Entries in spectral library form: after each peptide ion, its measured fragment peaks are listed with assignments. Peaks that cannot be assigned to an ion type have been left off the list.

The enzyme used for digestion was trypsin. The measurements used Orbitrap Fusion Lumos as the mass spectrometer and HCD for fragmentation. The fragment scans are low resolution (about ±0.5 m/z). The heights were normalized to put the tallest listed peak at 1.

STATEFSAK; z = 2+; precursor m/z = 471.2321
171.09:0.23 "b_2-H2O"
189.12:0.21 "b_2"
242.14:0.32 "b_3-H2O"
287.18:0.20 "y_3-H2O"
343.18:0.19 "b_4-H2O"
452.34:0.23 "y_4"
462.52:0.33 "parent-H2O++"
564.32:0.15 "y_5-NH3"
581.31:0.19 "y_5"
682.41:0.54 "y_6"
683.42:0.23 "y_6 13C"
753.46:1.00 "y_7"
754.48:0.49 "y_7 13C"
Estimated probability: 99%